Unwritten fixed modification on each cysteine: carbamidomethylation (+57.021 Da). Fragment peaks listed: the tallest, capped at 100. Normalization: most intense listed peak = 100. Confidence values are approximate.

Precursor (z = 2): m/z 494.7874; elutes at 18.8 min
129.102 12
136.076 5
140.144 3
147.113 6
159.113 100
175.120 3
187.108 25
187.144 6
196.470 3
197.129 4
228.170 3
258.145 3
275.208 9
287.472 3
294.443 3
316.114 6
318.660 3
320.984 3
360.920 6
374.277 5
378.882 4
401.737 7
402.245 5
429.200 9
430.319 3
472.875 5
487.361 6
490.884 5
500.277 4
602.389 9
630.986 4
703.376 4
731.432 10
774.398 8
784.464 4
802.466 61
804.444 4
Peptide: SVAEDLVKK
How sure: 0.99
Alternative assignments: nothing close
PTMs: none
Theoretical neutral mass: 987.5601 Da
Matched intensity: 75%
Cleavages seen: 7 of 8
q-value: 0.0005
Precursor neutral mass: 987.560 Da
Order not fixed by the main ion series: S1-V2
Fragment matches: y1-18 at 129.10 | y1 at 147.11 | a2 at 159.11 | b2 at 187.11 | int(VK) at 228.17 | b3 at 258.15 | y2 at 275.21 | int(AED) at 316.11 | y3 at 374.28 | y7^2 at 401.74 | int(AEDL) at 429.20 | y4 at 487.36 | y5 at 602.39 | y6 at 731.43 | y7-18 at 784.46 | y7 at 802.47

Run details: Proteins were proteolysed with trypsin. Acquisition details: instrument LTQ Orbitrap Elite, fragmentation HCD.